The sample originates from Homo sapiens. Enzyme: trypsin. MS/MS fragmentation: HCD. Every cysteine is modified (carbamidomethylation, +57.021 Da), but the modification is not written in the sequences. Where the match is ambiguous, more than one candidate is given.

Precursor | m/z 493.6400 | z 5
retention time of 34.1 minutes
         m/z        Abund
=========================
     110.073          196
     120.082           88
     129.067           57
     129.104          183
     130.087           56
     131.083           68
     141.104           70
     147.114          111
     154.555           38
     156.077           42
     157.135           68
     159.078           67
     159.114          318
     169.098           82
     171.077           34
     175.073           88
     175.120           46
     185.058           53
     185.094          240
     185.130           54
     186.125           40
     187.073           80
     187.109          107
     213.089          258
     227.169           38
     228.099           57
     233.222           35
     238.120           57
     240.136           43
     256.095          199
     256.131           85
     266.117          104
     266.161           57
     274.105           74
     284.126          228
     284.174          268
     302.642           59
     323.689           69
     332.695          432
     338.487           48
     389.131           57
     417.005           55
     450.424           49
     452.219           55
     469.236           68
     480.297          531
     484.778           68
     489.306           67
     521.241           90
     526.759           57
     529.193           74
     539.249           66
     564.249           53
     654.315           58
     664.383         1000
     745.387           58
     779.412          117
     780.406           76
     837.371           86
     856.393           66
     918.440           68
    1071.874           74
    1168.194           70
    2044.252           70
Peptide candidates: {"DPAPASTQ[+0.9840]SVLADGTDSADPSPVHK": "medium", "DPAPASTQSVLADGTDSADPSPVHK selected as M+1": "very low"}
The extra dalton could be deamidation or an isotope peak.
Protein match: Protein FAM13C (FAM13C, Q8NE31) | Position in protein: 180-204 | Organism: Homo sapiens
Fragment annotation, assuming the first: 664.383 -> y6 | 480.297 -> y4 | 332.695 -> y6^2 | 159.114 -> int(SV-CO) | 284.174 -> y2 | 213.089 -> b2 | 185.094 -> a2 | 284.126 -> b3 | 256.095 -> int(DGT-H2O) | 110.073 -> imm. H | 129.104 -> y1-H2O | 779.412 -> y7 | 147.114 -> y1 | 187.109 -> int(SV) | 266.117 -> b3-H2O | 521.241 -> b6-H2O | 256.131 -> a3 | 169.098 -> int(PA) | 187.073 -> int(AD) | 274.105 -> int(DGT) | 141.104 -> int(PA-CO) | 323.689 -> y6-H2O^2 | 157.135 -> int(LA-CO) | 131.083 -> int(AS-CO) | 159.078 -> int(AS) | 539.249 -> b6 | 526.759 -> y10^2 | 389.131 -> int(DGTD) | 130.087 -> y1-NH3 | 452.219 -> b5 | 185.130 -> int(LA) | 240.136 -> int(APA)